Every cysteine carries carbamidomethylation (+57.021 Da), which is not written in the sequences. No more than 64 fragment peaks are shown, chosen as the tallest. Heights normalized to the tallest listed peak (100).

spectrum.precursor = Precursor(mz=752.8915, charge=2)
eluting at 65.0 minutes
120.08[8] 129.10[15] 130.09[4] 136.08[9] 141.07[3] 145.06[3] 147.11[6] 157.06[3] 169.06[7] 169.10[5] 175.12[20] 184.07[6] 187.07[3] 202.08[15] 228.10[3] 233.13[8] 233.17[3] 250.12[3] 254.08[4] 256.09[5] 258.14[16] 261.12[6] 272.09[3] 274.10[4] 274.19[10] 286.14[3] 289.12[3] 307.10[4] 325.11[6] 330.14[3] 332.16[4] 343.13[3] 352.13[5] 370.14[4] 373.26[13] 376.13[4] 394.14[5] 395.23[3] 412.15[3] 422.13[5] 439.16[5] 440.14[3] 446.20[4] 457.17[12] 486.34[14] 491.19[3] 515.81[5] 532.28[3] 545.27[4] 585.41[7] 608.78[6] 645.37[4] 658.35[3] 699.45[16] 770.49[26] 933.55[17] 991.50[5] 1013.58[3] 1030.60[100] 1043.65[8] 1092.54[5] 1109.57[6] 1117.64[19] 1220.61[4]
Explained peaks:
136.08 → Y immonium
145.06 → internal-GS
169.06 → b2-H2O+
175.12 → y1+
184.07 → internal-SN-H2O
187.07 → b2+
202.08 → internal-SN
233.13 → internal-PY-CO
256.09 → b3-H2O+
261.12 → internal-PY
274.10 → b3+
274.19 → y2+
289.12 → internal-SNS
332.16 → internal-PYA
370.14 → b4-H2O+
373.26 → y3+
446.20 → internal-PYAN
457.17 → b5-H2O+
486.34 → y4+
515.81 → y9++
545.27 → internal-PYANV
585.41 → y5+
658.35 → internal-PYANVI
699.45 → y6+
770.49 → y7+
933.55 → y8+
1013.58 → y9-NH3+
1030.60 → y9+
1117.64 → y10+
Rank 1: EGSNSPYANVIVVR 99%
Modified residues: none
Mass error: +0.2 ppm
Share of listed intensity explained: 67%
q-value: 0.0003
Observed mass: 1503.768 Da
Residues whose order the peaks leave open: E1-G2

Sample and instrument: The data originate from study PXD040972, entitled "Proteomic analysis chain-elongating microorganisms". Recorded for this sample: organism: Clostridium kluyveri-dominated enrichment culture; material: cell pellet; medium: mineral medium. Proteins were proteolysed with trypsin. Fragmentation by HCD; spectra measured on Q Exactive.